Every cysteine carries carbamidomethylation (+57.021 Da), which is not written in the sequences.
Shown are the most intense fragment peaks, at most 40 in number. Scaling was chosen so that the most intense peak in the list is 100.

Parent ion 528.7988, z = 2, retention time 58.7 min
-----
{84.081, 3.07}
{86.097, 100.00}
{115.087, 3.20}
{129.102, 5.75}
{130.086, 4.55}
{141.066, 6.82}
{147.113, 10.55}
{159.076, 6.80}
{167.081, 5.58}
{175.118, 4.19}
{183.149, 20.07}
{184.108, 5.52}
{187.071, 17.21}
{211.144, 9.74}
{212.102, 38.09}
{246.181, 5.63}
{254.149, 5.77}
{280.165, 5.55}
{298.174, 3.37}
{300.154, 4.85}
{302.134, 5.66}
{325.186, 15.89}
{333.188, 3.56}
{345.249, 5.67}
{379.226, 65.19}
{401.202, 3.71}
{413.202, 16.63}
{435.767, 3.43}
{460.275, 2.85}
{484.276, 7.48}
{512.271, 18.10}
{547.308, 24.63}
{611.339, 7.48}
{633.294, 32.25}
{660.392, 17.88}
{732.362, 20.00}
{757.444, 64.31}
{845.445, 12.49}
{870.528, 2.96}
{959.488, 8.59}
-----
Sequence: ADLPISDVVK
Posterior probability: 0.99
Modified residues: none | Formula: C47H81N11O16 | Calculated mass: 1055.5863 Da | Precursor mass error: -3.1 ppm | Intensity explained: 73% | Bond coverage: 8 of 9 | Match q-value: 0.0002 | Organism: Segatella baroniae | Observed mass: 1055.583 Da
Ions assigned:
147.113,y1
246.181,y2
345.249,y3
460.275,y4
547.308,y5
660.392,y6
757.444,y7
379.226,y7++
870.528,y8
435.767,y8++
187.071,b2
300.154,b3
129.102,y1-H2O
130.086,y1-NH3
484.276,y9-H2O++
159.076,a2
183.149,internal LP-CO
211.144,internal LP
280.165,internal PIS-H2O
298.174,internal PIS
302.134,internal SDV
401.202,internal SDVV
413.202,internal PISD
512.271,internal PISDV
611.339,internal PISDVV
84.081,K-NH3 immonium
86.097,L/I immonium

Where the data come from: organism=Segatella baroniae B14. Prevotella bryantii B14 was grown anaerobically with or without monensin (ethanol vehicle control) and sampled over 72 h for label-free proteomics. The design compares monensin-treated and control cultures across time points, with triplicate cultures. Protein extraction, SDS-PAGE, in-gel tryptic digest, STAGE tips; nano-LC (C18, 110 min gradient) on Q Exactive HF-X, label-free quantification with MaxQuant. Sample conditions: strain: B14; material: cells; medium: M2-B. Digestion was done with trypsin. The peptide ions were fragmented by HCD.